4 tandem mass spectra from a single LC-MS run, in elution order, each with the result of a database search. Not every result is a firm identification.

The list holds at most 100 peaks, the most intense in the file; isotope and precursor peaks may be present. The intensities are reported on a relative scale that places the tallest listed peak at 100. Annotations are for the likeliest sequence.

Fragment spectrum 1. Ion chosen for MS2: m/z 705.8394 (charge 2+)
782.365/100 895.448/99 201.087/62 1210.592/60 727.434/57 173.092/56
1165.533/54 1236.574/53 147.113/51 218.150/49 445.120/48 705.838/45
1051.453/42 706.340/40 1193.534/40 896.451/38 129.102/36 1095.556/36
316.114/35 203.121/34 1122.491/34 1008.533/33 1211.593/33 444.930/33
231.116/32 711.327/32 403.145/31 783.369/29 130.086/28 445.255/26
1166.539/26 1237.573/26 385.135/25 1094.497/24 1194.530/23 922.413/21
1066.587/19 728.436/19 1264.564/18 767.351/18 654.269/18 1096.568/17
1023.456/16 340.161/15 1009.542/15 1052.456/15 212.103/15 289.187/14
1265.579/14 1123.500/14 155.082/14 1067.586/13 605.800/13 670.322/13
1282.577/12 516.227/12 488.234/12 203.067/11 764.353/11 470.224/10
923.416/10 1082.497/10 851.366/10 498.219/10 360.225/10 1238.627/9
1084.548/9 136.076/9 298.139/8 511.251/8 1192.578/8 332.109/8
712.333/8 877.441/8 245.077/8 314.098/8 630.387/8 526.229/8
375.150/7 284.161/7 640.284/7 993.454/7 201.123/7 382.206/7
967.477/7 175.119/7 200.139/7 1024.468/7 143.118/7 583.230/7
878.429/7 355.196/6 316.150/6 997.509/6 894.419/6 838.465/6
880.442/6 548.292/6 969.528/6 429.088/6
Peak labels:
147.113  y(1) +K
218.150  y(2) +A
289.187  y(3) +A
360.225  y(4) +A
640.284  y(6) +E[+21.9819]E
711.327  y(7) +A
782.365  y(8) +A
895.448  y(9) +L
1008.533  y(10) +L
1095.556  y(11) +S
1210.592  y(12) +D
605.800  y(12)++
670.322  y(13)++ +E
201.087  b(2) +AE
316.114  b(3) +D
403.145  b(4) +S
516.227  b(5) +L
922.413  b(9)
1051.453  b(10) +E
1122.491  b(11) +A
1193.534  b(12) +A
1264.564  b(13) +A
129.102  y(1)-H2O
130.086  y(1)-NH3
200.139  y(2)-H2O
201.123  y(2)-NH3
764.353  y(8)-H2O
877.441  y(9)-H2O
878.429  y(9)-NH3
1192.578  y(12)-H2O
385.135  b(4)-H2O
498.219  b(5)-H2O
173.092  a(2)
375.150  a(4)
488.234  a(5)
894.419  a(9)
1023.456  a(10)
1094.497  a(11)
1165.533  a(12)
1236.574  a(13)
705.838  prec++
203.067  internal DS
245.077  internal ED
298.139  internal DSL-H2O
314.098  internal EDS-H2O
316.150  internal DSL
332.109  internal EDS
706.340  prec++ isotope
712.333  y(7) isotope
783.369  y(8) isotope
896.451  y(9) isotope
923.416  b(9) isotope
1009.542  y(10) isotope
1052.456  b(10) isotope
1096.568  y(11) isotope
1123.500  b(11) isotope
1166.539  a(12) isotope
1194.530  b(12) isotope
1211.593  y(12) isotope
1237.573  a(13) isotope
Best candidate: AEDSLLAAEEAAAK + a sodium ion in place of a proton (+21.982 Da) (site open) (90%)

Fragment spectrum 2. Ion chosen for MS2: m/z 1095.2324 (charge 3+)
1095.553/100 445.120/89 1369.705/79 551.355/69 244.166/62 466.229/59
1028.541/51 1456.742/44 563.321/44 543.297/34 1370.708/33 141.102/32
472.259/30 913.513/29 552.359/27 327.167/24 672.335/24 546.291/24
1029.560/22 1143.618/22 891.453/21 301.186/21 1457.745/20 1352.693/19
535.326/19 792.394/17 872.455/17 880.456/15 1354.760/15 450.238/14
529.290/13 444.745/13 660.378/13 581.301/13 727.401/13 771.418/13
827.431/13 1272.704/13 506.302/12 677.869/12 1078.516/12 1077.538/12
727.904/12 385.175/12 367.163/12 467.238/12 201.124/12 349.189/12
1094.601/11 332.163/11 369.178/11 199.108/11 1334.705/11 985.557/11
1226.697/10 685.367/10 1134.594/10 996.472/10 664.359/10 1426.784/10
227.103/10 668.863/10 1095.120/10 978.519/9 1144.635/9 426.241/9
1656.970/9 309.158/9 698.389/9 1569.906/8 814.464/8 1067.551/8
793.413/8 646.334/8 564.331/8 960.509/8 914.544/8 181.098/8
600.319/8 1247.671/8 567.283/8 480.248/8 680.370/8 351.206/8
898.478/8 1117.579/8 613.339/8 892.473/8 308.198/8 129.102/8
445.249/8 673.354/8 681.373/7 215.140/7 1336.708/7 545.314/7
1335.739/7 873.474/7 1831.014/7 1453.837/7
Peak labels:
244.166  y(2) +PK
472.259  y(4) +PM
543.297  y(5) +A
672.335  y(6) +E
771.418  y(7) +V
872.455  y(8) +T
985.557  y(9) +L
1143.618  y(11) +GT
1369.705  y(13) +PE
685.367  y(13)++
1456.742  y(14) +S
349.189  b(2) +[+57.0215]-KY
450.238  b(3) +T
563.321  b(4) +L
660.378  b(5) +P
814.464  b(7) +PG
913.513  b(8) +V
1028.541  b(9) +D
677.869  b(12)++ +PTQ
727.401  b(13)++ +V
129.102  y(1)-H2O
1352.693  y(13)-NH3
332.163  b(2)-NH3
545.314  b(4)-H2O
546.291  b(4)-NH3
1336.708  b(12)-H2O
668.863  b(12)-H2O++
535.326  a(4)
308.198  internal LPP
309.158  internal PTQ-H2O
327.167  internal PTQ
351.206  internal PPGV
369.178  internal PGVD
385.175  internal PEGT
466.229  internal PPGVD
567.283  internal PGVDPT
727.904  b(13)++ isotope
1370.708  y(13) isotope
1457.745  y(14) isotope
Best candidate: [+57.0215]-KYTLPPGVDPTQVSSSLSPEGTLTVEAPMPK (55%) or K[+57.0215]YTLPPGVDPTQVSSSLSPEGTLTVEAPMPK (15%)

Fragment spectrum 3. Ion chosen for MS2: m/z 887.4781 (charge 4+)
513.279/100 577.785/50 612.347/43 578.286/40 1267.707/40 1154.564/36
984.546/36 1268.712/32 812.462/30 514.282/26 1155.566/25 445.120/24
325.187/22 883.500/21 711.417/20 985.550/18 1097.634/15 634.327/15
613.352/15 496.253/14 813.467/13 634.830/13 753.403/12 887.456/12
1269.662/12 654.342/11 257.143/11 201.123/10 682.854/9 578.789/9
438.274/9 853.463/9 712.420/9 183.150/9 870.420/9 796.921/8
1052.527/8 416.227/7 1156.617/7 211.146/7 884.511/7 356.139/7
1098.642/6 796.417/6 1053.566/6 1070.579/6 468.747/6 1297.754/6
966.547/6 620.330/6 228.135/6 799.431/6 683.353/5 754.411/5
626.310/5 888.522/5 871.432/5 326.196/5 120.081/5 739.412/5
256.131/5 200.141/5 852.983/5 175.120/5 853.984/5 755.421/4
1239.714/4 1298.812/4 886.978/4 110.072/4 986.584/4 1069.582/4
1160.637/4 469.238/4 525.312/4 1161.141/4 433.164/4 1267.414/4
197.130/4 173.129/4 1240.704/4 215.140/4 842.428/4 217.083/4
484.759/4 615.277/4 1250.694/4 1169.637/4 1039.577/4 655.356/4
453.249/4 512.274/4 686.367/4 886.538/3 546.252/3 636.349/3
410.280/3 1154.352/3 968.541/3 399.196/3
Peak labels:
175.120  y(1) +R
416.227  y(4) +PSG
513.279  y(5) +P
257.143  y(5)++
612.347  y(6) +V
711.417  y(7) +V
812.462  y(8) +T
883.500  y(9) +A
984.546  y(10) +T
1097.634  y(11) +L
1297.754  y(13) +SL
356.139  b(3) +MSH
654.342  b(5) +LK[+57.0215]
753.403  b(6) +V
1154.564  b(11)
577.785  b(11)++
634.327  b(12)++ +I
682.854  b(13)++ +P
796.417  b(15)++ +IN
399.196  y(4)-NH3
496.253  y(5)-NH3
173.129  internal IS-CO
183.150  internal IP-CO
197.130  internal VP
200.141  internal IN-CO
201.123  internal IS
211.146  internal IP
215.140  internal LT
217.083  internal SE
228.135  internal IN
325.187  internal PIN
438.274  internal IPIN
110.072  immonium H
514.282  y(5) isotope
578.286  b(11)++ isotope
578.789  b(11)++ 2nd isotope
613.352  y(6) isotope
634.830  b(12)++ isotope
683.353  b(13)++ isotope
712.420  y(7) isotope
754.411  b(6) isotope
755.421  b(6) 2nd isotope
796.921  b(15)++ isotope
813.467  y(8) isotope
985.550  y(10) isotope
1098.642  y(11) isotope
1155.566  b(11) isotope
Best candidate: MSHLK[+57.0215]VGSAADIPINISETDLSLLTATVVPPSGR (65%)

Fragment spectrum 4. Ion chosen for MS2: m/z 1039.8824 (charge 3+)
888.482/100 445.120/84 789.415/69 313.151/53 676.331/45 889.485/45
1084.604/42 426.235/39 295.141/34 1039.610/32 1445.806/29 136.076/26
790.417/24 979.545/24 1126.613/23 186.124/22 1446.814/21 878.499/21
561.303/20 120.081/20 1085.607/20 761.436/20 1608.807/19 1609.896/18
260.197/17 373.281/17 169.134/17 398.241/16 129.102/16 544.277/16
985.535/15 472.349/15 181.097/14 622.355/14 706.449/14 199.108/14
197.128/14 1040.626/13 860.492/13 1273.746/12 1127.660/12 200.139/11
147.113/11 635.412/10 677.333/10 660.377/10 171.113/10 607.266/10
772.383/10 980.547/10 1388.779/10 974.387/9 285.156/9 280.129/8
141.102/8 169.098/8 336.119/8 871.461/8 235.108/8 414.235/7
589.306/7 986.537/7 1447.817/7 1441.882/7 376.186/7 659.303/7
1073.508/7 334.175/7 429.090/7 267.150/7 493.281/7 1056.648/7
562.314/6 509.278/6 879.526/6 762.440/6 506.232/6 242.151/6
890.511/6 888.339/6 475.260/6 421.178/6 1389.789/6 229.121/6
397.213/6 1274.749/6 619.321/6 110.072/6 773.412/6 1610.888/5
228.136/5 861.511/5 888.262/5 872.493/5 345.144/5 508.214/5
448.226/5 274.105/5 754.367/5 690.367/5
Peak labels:
147.113  y(1) +K
260.197  y(2) +L
373.281  y(3) +I
472.349  y(4) +V
635.412  y(5) +Y
706.449  y(6) +A
878.499  y(8) +GD
979.545  y(9) +T
1126.613  y(10) +F
1608.807  y(14)
414.235  b(3) +[+57.0215]-VEK
561.303  b(4) +F
676.331  b(5) +D
789.415  b(6) +L
888.482  b(7) +V
985.535  b(8) +P
1084.604  b(9) +V
860.492  y(8)-H2O
199.108  b(3)-NH3++
544.277  b(4)-NH3
659.303  b(5)-NH3
772.383  b(6)-NH3
871.461  b(7)-NH3
690.367  b(12)-NH3++
129.102  a(1)
169.134  internal VP-CO
197.128  internal VP
200.139  internal NL-CO
228.136  internal NL
229.121  internal DL
235.108  internal AY
274.105  internal TGD
295.141  internal PTN-H2O
313.151  internal PTN
334.175  internal LYG
336.119  internal YGD
376.186  internal FDL
426.235  internal PTNL
622.355  internal PVPTNL
120.081  immonium F
136.076  immonium Y
677.333  b(5) isotope
790.417  b(6) isotope
889.485  b(7) isotope
980.547  y(9) isotope
986.537  b(8) isotope
1085.607  b(9) isotope
Best candidate: [+57.0215]-VEKFDLVPVPTNLYGDFFTGDAYVILK (65%) or VEK[+57.0215]FDLVPVPTNLYGDFFTGDAYVILK (5%)

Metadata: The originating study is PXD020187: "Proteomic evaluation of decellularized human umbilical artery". The sample originates from Homo sapiens. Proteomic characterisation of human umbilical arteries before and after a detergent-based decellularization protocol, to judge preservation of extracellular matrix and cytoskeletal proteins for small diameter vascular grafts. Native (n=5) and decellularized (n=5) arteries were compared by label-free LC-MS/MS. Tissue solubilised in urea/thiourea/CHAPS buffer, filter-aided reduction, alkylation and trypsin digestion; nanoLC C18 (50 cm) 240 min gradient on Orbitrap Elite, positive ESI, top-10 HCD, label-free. Experimental condition: material: umbilical artery; treatment: native (not decellularized). The protease here was trypsin. How were the ions fragmented? By HCD.